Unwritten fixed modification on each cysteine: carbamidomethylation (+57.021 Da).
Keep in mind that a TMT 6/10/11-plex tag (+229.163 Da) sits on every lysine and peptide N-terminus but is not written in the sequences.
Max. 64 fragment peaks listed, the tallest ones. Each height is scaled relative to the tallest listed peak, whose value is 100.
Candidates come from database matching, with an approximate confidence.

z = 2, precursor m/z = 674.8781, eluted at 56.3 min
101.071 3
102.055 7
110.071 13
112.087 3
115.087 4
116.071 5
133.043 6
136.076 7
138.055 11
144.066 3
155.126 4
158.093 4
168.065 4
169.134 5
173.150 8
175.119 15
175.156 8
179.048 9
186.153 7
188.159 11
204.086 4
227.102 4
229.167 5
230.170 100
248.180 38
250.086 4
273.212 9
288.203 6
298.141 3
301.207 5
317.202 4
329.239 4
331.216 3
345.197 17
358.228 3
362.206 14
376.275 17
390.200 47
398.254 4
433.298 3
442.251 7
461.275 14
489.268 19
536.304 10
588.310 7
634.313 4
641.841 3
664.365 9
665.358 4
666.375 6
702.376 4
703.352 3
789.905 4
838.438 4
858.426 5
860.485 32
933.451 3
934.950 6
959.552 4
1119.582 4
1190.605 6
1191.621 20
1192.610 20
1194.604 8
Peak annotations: whole tag = 230.170; b1+ = 390.200; y5+ = 860.485; b2+ = 489.268; y1+ = 376.275; a2+ = 461.275; a1+ = 362.206; y2+ = 536.304; y3+ = 664.365; Imm-C(cam) = 133.043; y6+ = 959.552; Imm-Q = 101.071
Peptide: CVPVQCK
Confidence: 95%
Formula: C52[13C]8H103N13[15N]2O15S2
Monoisotopic mass: 1347.7409 Da
Error: +0.6 ppm
Intensity explained: 43%
Backbone bonds with an ion: 5 of 6
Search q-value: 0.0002
From protein: Mucin 5AC, oligomeric mucus/gel-forming (A0A9L0SP35)
Residues: 1204-1210
Organism: Equus caballus
Measured neutral mass: 1347.742 Da

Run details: Organism: Equus caballus. Sample conditions: material: saliva; mixed conditions: acute abdominal disease and healthy horses with pooled internal standard. The enzyme used for digestion was trypsin. Instrument used: Q Exactive Plus.